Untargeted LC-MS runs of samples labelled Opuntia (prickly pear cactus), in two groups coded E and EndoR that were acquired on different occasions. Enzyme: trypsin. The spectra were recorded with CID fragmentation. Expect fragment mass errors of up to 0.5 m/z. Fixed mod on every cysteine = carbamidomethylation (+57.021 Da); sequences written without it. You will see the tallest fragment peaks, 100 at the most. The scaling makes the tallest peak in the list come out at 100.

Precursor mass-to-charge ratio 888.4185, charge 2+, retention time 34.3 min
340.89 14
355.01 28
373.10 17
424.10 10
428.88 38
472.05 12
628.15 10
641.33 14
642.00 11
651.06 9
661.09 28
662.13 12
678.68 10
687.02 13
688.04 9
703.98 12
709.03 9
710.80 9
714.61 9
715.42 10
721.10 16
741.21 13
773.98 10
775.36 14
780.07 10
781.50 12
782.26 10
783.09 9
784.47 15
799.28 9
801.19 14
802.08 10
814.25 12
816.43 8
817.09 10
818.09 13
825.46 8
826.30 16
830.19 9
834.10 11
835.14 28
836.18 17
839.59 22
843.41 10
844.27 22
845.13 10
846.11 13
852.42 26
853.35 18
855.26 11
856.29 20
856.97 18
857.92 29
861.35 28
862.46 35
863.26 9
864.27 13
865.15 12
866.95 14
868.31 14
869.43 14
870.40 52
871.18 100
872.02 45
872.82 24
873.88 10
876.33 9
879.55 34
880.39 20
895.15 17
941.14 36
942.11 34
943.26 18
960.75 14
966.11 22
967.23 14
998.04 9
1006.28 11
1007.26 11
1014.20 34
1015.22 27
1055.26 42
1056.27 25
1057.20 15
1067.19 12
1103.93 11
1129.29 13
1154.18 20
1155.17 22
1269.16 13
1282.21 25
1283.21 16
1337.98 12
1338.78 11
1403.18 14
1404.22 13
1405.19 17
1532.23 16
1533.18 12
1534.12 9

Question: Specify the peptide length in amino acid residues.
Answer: The peptide has 16 residues.

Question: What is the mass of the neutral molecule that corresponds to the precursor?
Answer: Evaluating 2 × (m/z − 1.00728) gives 1774.822 Da.

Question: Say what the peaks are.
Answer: 373.10 [y3], 472.05 [y4], 628.15 [y6], 844.27 [y8], 941.14 [y9], 1055.26 [y10], 721.10 [b6], 835.14 [b7], 355.01 [y3-H2O], 703.98 [b6-NH3], 817.09 [b7-H2O], 818.09 [b7-NH3], 879.55 [precursor-H2O^2], 836.18 [b7 iso1], 845.13 [y8 iso1], 1056.27 [y10 iso1]

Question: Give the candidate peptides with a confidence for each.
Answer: VNM[Oxidation]TCVNPESGVVEPK [very strong, 99%]

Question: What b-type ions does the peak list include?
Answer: b6 and b7.

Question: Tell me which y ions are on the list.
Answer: y3, y4, y6, y8, y9 and y10.

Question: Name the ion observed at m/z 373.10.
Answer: That peak, m/z 373.10, is y3: the last 3 residues (EPK), charge 1+.